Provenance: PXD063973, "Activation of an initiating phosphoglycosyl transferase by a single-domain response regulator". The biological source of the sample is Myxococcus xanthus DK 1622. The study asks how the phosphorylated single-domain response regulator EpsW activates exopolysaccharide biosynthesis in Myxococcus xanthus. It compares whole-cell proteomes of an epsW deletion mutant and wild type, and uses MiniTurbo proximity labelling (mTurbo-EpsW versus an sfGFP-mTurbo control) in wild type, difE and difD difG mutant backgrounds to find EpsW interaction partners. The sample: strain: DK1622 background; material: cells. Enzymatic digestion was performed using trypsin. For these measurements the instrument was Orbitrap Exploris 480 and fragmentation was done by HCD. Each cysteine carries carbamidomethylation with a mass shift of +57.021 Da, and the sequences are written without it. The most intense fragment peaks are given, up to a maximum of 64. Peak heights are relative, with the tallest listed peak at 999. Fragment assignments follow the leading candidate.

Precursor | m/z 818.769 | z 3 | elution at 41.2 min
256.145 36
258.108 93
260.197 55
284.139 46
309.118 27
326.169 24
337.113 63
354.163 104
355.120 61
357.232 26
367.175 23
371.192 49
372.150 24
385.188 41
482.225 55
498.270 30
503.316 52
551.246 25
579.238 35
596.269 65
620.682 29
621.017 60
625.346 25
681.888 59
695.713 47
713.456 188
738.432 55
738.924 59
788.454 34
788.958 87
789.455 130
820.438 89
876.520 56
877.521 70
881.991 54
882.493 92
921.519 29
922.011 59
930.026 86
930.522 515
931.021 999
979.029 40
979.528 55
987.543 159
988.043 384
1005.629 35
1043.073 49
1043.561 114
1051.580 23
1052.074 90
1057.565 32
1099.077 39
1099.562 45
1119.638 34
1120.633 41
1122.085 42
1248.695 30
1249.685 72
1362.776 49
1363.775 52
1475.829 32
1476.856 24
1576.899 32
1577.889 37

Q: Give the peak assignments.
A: [(260.197, "y2"), (326.169, "a3"), (354.163, "b3"), (357.232, "y7^2"), (482.225, "b4"), (503.316, "y5"), (579.238, "b5-NH3"), (596.269, "b5"), (713.456, "y7"), (788.454, "y14^2"), (876.520, "y8"), (930.026, "y16^2"), (1119.638, "y10"), (1120.633, "y10+i"), (1248.695, "y11")]

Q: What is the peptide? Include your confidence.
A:
1. [Gln->pyro-Glu]-QIEQNPWTLLEDKYPIGSVIK	99%

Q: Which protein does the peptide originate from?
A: Small ribosomal subunit protein bS1 (rpsA, Q1D5U8), residues 364 to 384.

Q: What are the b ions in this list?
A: b3, b4 and b5.

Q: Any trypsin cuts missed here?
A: missed=1; after K13.

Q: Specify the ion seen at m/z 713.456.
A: m/z 713.456: y7, the last 7 residues (PIGSVIK), charge 1+.